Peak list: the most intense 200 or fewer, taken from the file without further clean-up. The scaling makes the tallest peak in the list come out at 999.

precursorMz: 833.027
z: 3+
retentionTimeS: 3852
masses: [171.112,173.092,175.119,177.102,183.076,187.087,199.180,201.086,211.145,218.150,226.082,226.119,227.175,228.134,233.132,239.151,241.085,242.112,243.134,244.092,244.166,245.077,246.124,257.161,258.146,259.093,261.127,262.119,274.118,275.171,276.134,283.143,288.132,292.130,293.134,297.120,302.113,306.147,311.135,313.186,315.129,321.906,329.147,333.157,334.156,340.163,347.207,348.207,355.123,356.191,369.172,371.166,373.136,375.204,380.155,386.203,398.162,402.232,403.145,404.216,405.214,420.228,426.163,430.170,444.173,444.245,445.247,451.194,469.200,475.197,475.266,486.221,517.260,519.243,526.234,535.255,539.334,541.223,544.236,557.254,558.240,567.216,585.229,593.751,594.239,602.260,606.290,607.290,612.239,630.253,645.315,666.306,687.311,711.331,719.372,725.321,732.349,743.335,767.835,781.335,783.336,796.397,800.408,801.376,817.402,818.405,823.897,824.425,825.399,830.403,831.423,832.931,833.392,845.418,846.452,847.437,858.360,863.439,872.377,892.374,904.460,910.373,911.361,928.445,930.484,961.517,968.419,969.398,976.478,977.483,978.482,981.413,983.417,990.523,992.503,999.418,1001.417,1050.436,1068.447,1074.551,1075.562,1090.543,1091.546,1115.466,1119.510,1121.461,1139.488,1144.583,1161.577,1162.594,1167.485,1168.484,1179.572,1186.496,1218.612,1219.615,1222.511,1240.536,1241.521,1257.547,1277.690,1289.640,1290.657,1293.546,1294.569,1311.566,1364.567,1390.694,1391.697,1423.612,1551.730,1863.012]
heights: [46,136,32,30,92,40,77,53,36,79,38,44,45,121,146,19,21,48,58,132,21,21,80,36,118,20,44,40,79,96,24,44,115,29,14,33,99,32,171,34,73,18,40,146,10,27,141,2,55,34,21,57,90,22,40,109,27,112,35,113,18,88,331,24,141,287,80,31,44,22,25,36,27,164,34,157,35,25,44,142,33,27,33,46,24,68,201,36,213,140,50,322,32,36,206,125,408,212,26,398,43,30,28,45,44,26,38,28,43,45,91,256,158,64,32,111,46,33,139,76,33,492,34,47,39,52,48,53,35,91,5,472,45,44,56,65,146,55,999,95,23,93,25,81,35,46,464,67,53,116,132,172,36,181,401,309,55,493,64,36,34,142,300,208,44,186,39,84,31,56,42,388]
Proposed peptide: EAQDWLEENAATASAEDFDEQK (99%)
Mods: none | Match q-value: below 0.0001 | Source protein: Endoplasmic reticulum chaperone BiP (SMACR_06157, A0A8S8ZYZ2) | Residues: 610-631 | Species: Sordaria macrospora | Neutral mass: 2496.059 Da | Order taken from the database: E1-A2, Q21-K22
Fragment assignments:
ion	m/z
y2	275.171
y3	404.216
y4	519.243
y5	666.306
y6	781.335
y7	910.373
y8	981.413
y9	1068.447
y10	1139.488
y11	1240.536
y12	1311.566
b2	201.086
b3	329.147
b4	444.173
b5	630.253
b6	743.335
b7	872.377
b8	1001.417
b9	1115.466
b10	1186.496
b11	1257.547
y2-H2O	257.161
y2-NH3	258.146
y3-H2O	386.203
y7-H2O	892.374
y9-H2O	1050.436
y10-H2O	1121.461
y11-H2O	1222.511
y12-H2O	1293.546
b2-H2O	183.076
b3-H2O	311.135
b4-H2O	426.163
b5-H2O	612.239
b6-H2O	725.321
b8-H2O	983.417
b10-H2O	1168.484
a2	173.092
a5	602.260
int(LE)	243.134
int(QD)	244.092
int(ED)	245.077
int(EE)	259.093
int(DW-CO)	274.118
int(DW)	302.113
int(AQD)	315.129
int(EEN-H2O)	355.123
int(EEN)	373.136
int(SAED)	403.145
int(QDW)	430.170
int(LEEN)	486.221
int(DWLE)	544.236
Likely co-fragmented peptide: IGGFAGSNLQLADC(cam)LK, 2+, precursor 832.43. Ions: b2 171.112, b3 228.134, b4 375.204, y3 420.228, y4 535.255, y5 606.290, y6 719.372, y7 847.437, y11 1218.612

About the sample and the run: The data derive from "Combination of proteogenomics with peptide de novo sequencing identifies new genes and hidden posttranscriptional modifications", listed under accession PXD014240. The sample was prepared from Sordaria macrospora. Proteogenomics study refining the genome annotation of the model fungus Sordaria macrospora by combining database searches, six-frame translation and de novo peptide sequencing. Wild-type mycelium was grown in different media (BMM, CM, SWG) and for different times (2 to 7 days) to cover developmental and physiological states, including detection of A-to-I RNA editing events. Conditions of this sample: strain: R19027 (wild type); genotype: wild type; genome: PRJNA391581; material: mycelium; time: 7 days; medium: BMM liquid medium; method: trypsin digestion, pH 8. Proteins were subjected to digestion with trypsin.